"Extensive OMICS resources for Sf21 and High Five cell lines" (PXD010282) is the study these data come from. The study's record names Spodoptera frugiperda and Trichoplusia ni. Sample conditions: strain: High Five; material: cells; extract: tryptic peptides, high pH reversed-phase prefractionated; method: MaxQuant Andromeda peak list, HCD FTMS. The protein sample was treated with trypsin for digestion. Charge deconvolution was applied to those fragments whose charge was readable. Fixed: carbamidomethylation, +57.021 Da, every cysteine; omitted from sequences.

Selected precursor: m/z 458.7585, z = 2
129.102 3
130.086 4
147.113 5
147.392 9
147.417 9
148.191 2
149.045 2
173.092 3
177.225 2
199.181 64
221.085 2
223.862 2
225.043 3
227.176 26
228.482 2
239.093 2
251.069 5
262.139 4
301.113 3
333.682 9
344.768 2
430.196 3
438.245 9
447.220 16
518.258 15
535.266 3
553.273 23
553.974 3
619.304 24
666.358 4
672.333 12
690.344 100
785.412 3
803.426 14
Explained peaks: 690.344 y7; 199.181 a2; 227.176 b2; 619.304 y6; 447.220 y4; 518.258 y5; 803.426 y8; 672.333 y7-H2O; 147.113 y1; 130.086 y1-NH3; 262.139 y2; 785.412 y8-H2O; 129.102 y1-H2O; 173.092 internal AT; 430.196 y4-NH3; 301.113 internal GQD
Call: LLATAGQDK
Confidence: 99%
Molecular formula: C39H69N11O14
Explained intensity: 76%
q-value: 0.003
Observed mass: 915.502 Da
Residues whose order the peaks leave open: G6-Q7